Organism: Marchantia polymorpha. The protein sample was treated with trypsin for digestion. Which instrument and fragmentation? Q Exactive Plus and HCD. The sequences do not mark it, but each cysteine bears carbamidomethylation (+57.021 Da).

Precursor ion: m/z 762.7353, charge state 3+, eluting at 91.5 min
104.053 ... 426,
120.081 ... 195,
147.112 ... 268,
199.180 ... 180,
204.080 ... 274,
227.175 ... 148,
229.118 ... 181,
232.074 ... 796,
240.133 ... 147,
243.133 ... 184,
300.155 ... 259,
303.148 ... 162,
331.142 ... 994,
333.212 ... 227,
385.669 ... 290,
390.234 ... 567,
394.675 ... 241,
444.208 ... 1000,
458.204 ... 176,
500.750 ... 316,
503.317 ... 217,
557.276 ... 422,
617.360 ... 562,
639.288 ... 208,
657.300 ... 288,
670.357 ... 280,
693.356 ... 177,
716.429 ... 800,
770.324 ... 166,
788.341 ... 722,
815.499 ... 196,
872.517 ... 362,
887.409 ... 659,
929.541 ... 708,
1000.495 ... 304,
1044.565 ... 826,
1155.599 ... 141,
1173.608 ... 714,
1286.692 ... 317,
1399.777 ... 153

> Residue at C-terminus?
Lysine (K).

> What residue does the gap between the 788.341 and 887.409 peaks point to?
Subtraction gives 99.068, which matches the residue mass of valine (V) (99.068).

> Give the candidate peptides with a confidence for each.
CAVPAASMVLLEDGGVVNIGSVK, 99%

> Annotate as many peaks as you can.
ion	m/z
M immonium	104.053
y1	147.112
int(LL-CO)	199.180
a2	204.080
int(LL)	227.175
b2	232.074
int(PAA)	240.133
int(LE)	243.133
a3	303.148
b3	331.142
y3	333.212
y4	390.234
int(PAASM)	458.204
y5	503.317
int(PAASMV)	557.276
y6	617.360
b7-H2O	639.288
b7	657.300
y7	716.429
b8-H2O	770.324
b8	788.341
y8	815.499
y9	872.517
b9	887.409
y10	929.541
b10	1000.495
y11	1044.565
y12-H2O	1155.599
y12	1173.608
y13	1286.692
y14	1399.777

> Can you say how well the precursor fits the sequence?
Computed m/z 762.7326, giving +3.6 ppm error.

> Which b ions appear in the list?
b2, b3, b7, b8, b9 and b10.

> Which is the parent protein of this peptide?
Metallo-beta-lactamase domain-containing protein (AXG93_3960s1260, A0A176VJW4), residues 249 to 271.